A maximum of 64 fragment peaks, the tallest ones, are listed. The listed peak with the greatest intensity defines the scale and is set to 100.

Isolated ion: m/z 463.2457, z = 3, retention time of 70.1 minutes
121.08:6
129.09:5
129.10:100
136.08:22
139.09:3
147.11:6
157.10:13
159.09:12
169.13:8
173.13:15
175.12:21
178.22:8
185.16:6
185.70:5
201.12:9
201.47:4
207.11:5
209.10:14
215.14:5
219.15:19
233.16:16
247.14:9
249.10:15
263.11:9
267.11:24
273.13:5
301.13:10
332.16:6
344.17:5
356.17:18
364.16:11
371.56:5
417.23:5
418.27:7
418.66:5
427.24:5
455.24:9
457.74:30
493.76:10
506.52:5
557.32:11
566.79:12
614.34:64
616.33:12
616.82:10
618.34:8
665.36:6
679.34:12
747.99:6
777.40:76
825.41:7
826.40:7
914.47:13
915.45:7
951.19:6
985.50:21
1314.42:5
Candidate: GVVFAHYGPVWR 99%
Modifications: none
Error: -3.2 ppm
Backbone bonds with an ion: 8 of 11
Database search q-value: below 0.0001
Precursor neutral mass: 1386.715 Da
Residues whose order the peaks leave open: G1-V2, P9-W11
Assignments: 129.10 a2+; 777.40 y6+; 614.34 y5+; 457.74 y7++; 136.08 immonium Y; 175.12 y1+; 985.50 y8+; 219.15 int VF-CO; 356.17 int FAH; 209.10 int AH; 914.47 y7+; 157.10 b2+; 616.33 y10++; 566.79 y9++; 159.09 immonium W; 557.32 y4+; 301.13 int HY; 247.14 int VF; 455.24 int VFAH; 273.13 int HY-CO; 344.17 y2-NH3+; 139.09 b2-H2O+

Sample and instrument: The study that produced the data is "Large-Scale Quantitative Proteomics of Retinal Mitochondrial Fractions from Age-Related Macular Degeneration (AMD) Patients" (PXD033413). Taxon: Homo sapiens. Experimental condition: material: retinal pigment epithelium, organelle-enriched fraction; clinical group: no AMD (Minnesota Grading System stage 1). Digestion of the proteins employed trypsin. Mass spectrometer used: Orbitrap Fusion Lumos.